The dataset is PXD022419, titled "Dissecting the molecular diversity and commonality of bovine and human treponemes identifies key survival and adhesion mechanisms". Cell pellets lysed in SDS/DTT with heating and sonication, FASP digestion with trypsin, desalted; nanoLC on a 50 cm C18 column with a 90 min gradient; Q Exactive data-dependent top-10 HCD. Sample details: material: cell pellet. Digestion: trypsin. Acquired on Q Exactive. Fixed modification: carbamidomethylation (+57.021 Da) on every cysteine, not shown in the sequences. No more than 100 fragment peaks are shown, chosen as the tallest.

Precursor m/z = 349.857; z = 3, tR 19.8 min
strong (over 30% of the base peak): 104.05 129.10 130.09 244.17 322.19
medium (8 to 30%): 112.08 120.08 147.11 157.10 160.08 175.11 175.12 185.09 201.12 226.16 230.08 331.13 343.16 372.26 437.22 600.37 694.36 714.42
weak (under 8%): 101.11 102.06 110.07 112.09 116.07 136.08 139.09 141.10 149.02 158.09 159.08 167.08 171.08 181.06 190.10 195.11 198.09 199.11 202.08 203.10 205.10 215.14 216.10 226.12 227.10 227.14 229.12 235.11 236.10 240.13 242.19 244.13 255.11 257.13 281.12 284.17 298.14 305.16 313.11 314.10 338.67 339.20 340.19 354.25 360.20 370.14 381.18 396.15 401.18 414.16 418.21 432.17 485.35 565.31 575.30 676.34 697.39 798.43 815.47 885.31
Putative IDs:
  MTTNDIKPK | 0.99
Chemical formula: C44H78N12O15S | Explained intensity: 51% | Bonds covered: 7 of 8 | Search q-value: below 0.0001 | Observed mass: 1046.549 Da | Stretches of unproven order: M1-T2
Fragment assignments:
- immonium K, 101.11
- immonium M, 104.05
- y1-H2O, 129.10
- y1-NH3, 130.09
- y1, 147.11
- a2, 205.10
- y2-H2O, 226.16
- y2-NH3, 227.14
- y2, 244.17
- int TND-H2O, 313.11
- int TND, 331.13
- int NDI, 343.16
- y3-H2O, 354.25
- y3, 372.26
- int TTND, 432.17
- y4, 485.35
- y5, 600.37
- y6-NH3, 697.39
- y6, 714.42
- y7-NH3, 798.43
- y7, 815.47